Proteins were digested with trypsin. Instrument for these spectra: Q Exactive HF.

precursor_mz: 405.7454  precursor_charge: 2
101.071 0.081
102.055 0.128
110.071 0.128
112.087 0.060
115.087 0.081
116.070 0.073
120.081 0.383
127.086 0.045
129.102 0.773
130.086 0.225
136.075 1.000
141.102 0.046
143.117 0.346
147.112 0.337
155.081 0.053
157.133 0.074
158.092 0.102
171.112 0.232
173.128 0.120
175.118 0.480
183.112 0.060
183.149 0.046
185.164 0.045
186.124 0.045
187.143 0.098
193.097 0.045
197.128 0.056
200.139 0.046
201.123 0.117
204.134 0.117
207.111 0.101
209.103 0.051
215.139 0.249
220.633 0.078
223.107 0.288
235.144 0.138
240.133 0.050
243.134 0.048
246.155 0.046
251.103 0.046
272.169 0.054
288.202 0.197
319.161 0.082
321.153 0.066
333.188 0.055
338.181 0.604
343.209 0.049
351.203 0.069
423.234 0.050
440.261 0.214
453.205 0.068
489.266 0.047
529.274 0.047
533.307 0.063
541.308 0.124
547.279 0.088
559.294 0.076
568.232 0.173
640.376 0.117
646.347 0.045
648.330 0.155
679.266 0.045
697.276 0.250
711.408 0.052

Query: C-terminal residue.
Arginine, symbol R.

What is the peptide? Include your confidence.
VAVTPPAR
Probability correct: 99%

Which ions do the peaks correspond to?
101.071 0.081 [unknown]
102.055 0.128 [unknown]
110.071 0.128 [unknown]
112.087 0.060 [imm(R-NH3)]
115.087 0.081 [unknown]
116.070 0.073 [unknown]
120.081 0.383 [unknown]
127.086 0.045 [unknown]
129.102 0.773 [unknown]
130.086 0.225 [unknown]
136.075 1.000 [unknown]
141.102 0.046 [unknown]
143.117 0.346 [a2]
147.112 0.337 [unknown]
155.081 0.053 [unknown]
157.133 0.074 [unknown]
158.092 0.102 [y1-NH3]
171.112 0.232 [b2]
173.128 0.120 [unknown]
175.118 0.480 [y1]
183.112 0.060 [unknown]
183.149 0.046 [unknown]
185.164 0.045 [unknown]
186.124 0.045 [unknown]
187.143 0.098 [unknown]
193.097 0.045 [unknown]
197.128 0.056 [unknown]
200.139 0.046 [unknown]
201.123 0.117 [unknown]
204.134 0.117 [unknown]
207.111 0.101 [unknown]
209.103 0.051 [unknown]
215.139 0.249 [unknown]
220.633 0.078 [y4++]
223.107 0.288 [unknown]
235.144 0.138 [unknown]
240.133 0.050 [unknown]
243.134 0.048 [unknown]
246.155 0.046 [y2]
251.103 0.046 [unknown]
272.169 0.054 [unknown]
288.202 0.197 [unknown]
319.161 0.082 [unknown]
321.153 0.066 [unknown]
333.188 0.055 [unknown]
338.181 0.604 [unknown]
343.209 0.049 [y3]
351.203 0.069 [unknown]
423.234 0.050 [y4-NH3]
440.261 0.214 [y4]
453.205 0.068 [unknown]
489.266 0.047 [unknown]
529.274 0.047 [unknown]
533.307 0.063 [unknown]
541.308 0.124 [y5]
547.279 0.088 [unknown]
559.294 0.076 [unknown]
568.232 0.173 [unknown]
640.376 0.117 [y6]
646.347 0.045 [unknown]
648.330 0.155 [unknown]
679.266 0.045 [unknown]
697.276 0.250 [unknown]
711.408 0.052 [y7]

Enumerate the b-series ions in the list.
b2.